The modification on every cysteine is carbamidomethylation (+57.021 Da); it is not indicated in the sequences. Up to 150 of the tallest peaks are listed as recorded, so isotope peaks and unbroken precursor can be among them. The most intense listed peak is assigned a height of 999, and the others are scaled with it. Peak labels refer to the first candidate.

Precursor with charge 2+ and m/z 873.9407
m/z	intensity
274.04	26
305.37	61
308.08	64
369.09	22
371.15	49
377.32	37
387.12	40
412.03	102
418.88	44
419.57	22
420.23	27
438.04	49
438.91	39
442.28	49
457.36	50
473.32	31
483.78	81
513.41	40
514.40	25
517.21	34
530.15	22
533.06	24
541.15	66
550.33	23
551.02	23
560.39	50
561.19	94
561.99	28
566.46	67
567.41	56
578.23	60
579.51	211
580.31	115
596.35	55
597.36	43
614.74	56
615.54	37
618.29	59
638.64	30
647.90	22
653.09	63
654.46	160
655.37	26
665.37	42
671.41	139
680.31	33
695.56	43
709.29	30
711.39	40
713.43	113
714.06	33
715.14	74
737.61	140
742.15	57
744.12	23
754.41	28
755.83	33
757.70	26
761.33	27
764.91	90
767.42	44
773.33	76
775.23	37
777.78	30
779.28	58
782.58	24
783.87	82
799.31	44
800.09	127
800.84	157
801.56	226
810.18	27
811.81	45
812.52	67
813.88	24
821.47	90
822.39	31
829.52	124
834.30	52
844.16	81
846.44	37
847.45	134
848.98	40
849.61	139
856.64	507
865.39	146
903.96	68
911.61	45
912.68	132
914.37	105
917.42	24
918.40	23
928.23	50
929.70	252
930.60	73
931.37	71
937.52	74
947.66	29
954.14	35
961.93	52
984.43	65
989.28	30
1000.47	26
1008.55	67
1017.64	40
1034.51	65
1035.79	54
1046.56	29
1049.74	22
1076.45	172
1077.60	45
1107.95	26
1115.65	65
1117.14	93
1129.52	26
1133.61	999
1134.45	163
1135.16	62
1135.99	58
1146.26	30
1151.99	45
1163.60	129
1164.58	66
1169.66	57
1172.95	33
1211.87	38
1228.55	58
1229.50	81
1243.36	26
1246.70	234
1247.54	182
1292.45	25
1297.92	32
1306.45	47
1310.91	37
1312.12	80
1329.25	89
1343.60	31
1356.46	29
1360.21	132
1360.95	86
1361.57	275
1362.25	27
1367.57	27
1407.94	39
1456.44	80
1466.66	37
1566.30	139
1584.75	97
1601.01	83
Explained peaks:
305.37,y3+ +GTK
566.46,y5+ +FN
713.43,y6+ +F
1076.45,y9+ +FES
1133.61,y10+ +G
1246.70,y11+ +L
1360.95,y12+ +N
737.61,y13++ +L
671.41,b7+
947.66,b9+ +FE
1034.51,b10+ +S
1601.01,b15+
1115.65,y10-H2O+
596.35,b6-H2O+
654.46,b7-NH3+
801.56,b8-NH3+
1017.64,b10-NH3+
1163.60,b11-H2O+
473.32,a5+
929.70,y8+ or b9-H2O+
655.37,b7-NH3+ isotope
1077.60,y9+ isotope
1134.45,y10+ isotope
1247.54,y11+ isotope
Interpretation: TTALNLGFESFFNGTK (99%)
Modifications: none
Calculated mass: 1745.8625 Da
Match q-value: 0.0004
From protein: Anaerobic sulfatase-maturating enzyme (CLNEO_20530, A0A136WDT2)
Position in protein: 84-99
Organism: Anaerotignum neopropionicum
Residues the ladder does not order: T1-A3, F8-E9, F12-N13, G14-T15

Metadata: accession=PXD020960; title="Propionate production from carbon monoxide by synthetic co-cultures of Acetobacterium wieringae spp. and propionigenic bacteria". Species in the dataset: Acetobacterium wieringae and Anaerotignum neopropionicum DSM 3847. Recorded for this sample: strain: Acetobacterium wieringae strain JM + Anaerotignum neopropionicum DSM 3847; material: cell pellet; treatment: carbon monoxide with 20 mM acetate; medium: basal medium with 1 mM formate, 0.1 g/L yeast extract, 20 mM acetate, CO/N2/CO2 (50:30:20) headspace; time: day 15; extract: SDS lysate, in-gel trypsin digest; fraction: gel slice 1. The protease used was trypsin. Fragmentation by CID; spectra measured on LTQ Orbitrap. The fragment scans are low resolution (about ±0.5 m/z).